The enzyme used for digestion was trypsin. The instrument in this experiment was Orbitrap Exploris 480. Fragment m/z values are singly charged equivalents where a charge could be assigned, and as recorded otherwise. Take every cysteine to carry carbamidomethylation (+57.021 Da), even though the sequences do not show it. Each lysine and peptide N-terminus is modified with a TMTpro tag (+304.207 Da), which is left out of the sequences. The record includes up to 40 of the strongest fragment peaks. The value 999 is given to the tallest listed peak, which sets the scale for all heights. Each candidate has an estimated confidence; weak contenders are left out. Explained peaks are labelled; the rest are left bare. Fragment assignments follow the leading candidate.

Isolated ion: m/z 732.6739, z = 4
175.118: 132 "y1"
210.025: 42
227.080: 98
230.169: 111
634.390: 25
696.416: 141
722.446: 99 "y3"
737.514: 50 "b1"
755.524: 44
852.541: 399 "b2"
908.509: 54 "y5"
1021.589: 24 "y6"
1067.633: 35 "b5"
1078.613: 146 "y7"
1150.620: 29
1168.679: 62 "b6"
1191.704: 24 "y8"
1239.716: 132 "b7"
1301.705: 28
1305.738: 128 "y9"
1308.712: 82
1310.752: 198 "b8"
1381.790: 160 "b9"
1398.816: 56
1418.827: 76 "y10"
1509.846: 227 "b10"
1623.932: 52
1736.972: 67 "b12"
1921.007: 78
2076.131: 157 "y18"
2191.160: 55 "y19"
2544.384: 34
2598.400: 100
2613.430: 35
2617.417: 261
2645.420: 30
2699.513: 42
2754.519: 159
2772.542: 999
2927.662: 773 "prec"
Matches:
* KN[+0.9840]SGATAAAQINIGIADKDR	0.99
PTMs: deamidation on N2
Intensity explained: 55%
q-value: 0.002
Residues whose order the peaks leave open: S3-A5, A16-D17, K18-D19